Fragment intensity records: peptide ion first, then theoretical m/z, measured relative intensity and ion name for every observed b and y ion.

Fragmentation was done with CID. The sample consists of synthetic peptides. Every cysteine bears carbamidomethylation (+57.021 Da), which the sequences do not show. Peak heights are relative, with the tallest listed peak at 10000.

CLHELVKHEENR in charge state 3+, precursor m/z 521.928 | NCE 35
[175.119,200][y1] [274.122,500][b2] [289.162,1600][y2] [342.657,8799][y5(2+)] [406.704,600][y6(2+)] [411.181,700][b3]
[418.204,1200][y3] [440.739,200][b7(2+)] [456.238,600][y7(2+)] [512.780,1500][y8(2+)] [540.224,400][b4] [547.247,2800][y4]
[573.790,700][b9(2+)] [577.302,3000][y9(2+)] [638.311,1700][b10(2+)] [645.831,10000][y10(2+)] [653.308,1100][b5] [684.306,3401][y5]
[695.333,300][b11(2+)] [702.373,400][y11(2+)] [752.376,2300][b6] [812.401,400][y6] [880.471,700][b7] [911.469,100][y7]
[1024.553,200][y8]

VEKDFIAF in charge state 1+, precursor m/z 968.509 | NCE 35
[357.213,300][b3] [472.240,1200][b4] [619.309,1801][b5] [732.393,10000][b6] [740.398,1700][y6] [803.430,9102][b7]

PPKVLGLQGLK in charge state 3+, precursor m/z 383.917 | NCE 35
[130.602,500][y2(2+)] [147.113,700][y1] [211.642,100][b4(2+)] [268.184,1100][b5(2+)] [279.684,300][y5(2+)] [296.694,300][b6(2+)]
[308.195,100][y6(2+)] [317.218,1400][y3] [323.208,300][b3] [353.237,700][b7(2+)] [364.737,500][y7(2+)] [417.266,400][b8(2+)]
[422.276,300][b4] [445.277,2300][y4] [478.319,400][y9(2+)] [502.319,600][b10(2+)] [526.845,10000][y10(2+)] [535.360,500][b5]
[558.361,600][y5] [592.382,400][b6] [615.382,1899][y6] [705.466,300][b7] [728.466,300][y7] [827.535,400][y8]
[890.546,200][b9]

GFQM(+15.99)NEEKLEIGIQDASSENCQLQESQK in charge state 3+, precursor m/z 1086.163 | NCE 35
[362.203,2200][y3] [480.191,300][b4] [491.246,3701][y4] [567.764,200][y9(2+)] [594.234,300][b5] [611.774,700][b10(2+)]
[619.305,4500][y5] [632.285,300][y10(2+)] [668.316,1100][b11(2+)] [675.801,500][y11(2+)] [696.827,2500][b12(2+)] [719.317,700][y12(2+)]
[723.277,800][b6] [732.389,4700][y6] [753.369,2300][b13(2+)] [754.836,1300][y13(2+)] [812.349,800][y14(2+)] [817.398,1300][b14(2+)]
[852.319,1200][b7] [860.447,3201][y7] [874.912,1700][b15(2+)] [876.379,3000][y15(2+)] [910.430,4399][b16(2+)] [932.921,900][y16(2+)]
[953.946,3401][b17(2+)] [961.431,7100][y17(2+)] [980.414,2300][b8] [997.462,1500][b18(2+)] [1017.973,6802][y18(2+)] [1020.478,5601][y8]
[1061.984,4299][b19(2+)] [1093.498,900][b9] [1119.005,1400][b20(2+)] [1134.521,7798][y9] [1139.037,700][y20(2+)] [1199.020,2300][b21(2+)]
[1203.084,1300][y21(2+)] [1222.541,5098][b10] [1263.563,7998][y10] [1267.606,1200][y22(2+)] [1319.592,5298][b23(2+)] [1332.127,1100][y23(2+)]
[1335.625,10000][b11] [1350.595,6699][y11] [1383.621,6699][b24(2+)] [1389.148,700][y24(2+)] [1392.646,1500][b12] [1437.627,5098][y12]
[1448.142,7402][b25(2+)] [1462.666,700][y25(2+)] [1491.658,2200][b26(2+)] [1505.730,4299][b13] [1508.665,1801][y13] [1526.695,200][y26(2+)]
[1555.688,2500][b27(2+)] [1600.229,200][y27(2+)] [1623.692,2500][y14] [1633.789,900][b14] [1748.816,500][b15] [1751.750,1400][y15]
[1819.853,500][b16] [1864.834,100][y16] [1906.885,400][b17] [1921.856,200][y17]

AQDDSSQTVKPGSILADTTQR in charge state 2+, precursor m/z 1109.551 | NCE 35
[430.157,100][b4] [505.273,1500][y4] [620.300,200][y5] [691.337,300][y6] [732.279,100][b7] [804.421,700][y7]
[833.327,200][b8] [851.460,200][y16(2+)] [894.976,2000][y17(2+)] [917.505,300][y8] [932.396,500][b9] [952.490,1400][y18(2+)]
[1004.537,200][y9] [1010.003,500][y19(2+)] [1060.491,400][b10] [1061.559,500][y10] [1157.543,100][b11] [1158.611,10000][y11]
[1286.706,3401][y12] [1385.775,900][y13] [1414.681,100][b14] [1486.822,800][y14] [1527.765,200][b15] [1598.802,100][b16]
[1614.881,100][y15] [1713.829,1700][b17]

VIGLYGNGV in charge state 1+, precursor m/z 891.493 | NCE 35
[270.181,337][b3] [289.151,899][y3] [346.172,337][y4] [383.265,899][b4] [509.235,10000][y5] [546.329,5845][b5]
[603.350,2360][b6] [622.320,1798][y6] [679.341,7642][y7] [717.393,3596][b7] [774.414,3708][b8] [792.425,1124][y8]

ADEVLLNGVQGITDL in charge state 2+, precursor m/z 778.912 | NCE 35
[247.129,400][y2] [316.114,900][b3] [348.177,2600][y3] [415.182,2500][b4] [461.261,300][y4] [518.282,1700][y5]
[528.266,3601][b5] [641.350,8398][b6] [646.341,3799][y6] [745.409,500][y7] [755.393,4700][b7] [802.430,4500][y8]
[812.415,400][b8] [911.483,3000][b9] [916.473,10000][y9] [1029.557,5400][y10] [1039.542,2500][b10] [1096.563,300][b11]
[1142.642,5601][y11] [1209.647,5601][b12] [1241.710,700][y12] [1310.695,1300][b13] [1425.722,400][b14]

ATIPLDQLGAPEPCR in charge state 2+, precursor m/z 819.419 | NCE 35
[432.202,2791][y3] [611.340,233][b6] [658.298,6162][y5] [676.835,10000][y12(2+)] [729.335,1511][y6] [733.377,1976][y13(2+)]
[739.398,233][b7] [786.356,3140][y7] [852.483,465][b8] [899.440,814][y8] [909.504,349][b9] [980.541,1511][b10]
[1027.499,814][y9] [1142.526,581][y10] [1206.636,1628][b12] [1255.610,116][y11] [1352.663,1976][y12] [1463.720,116][b14]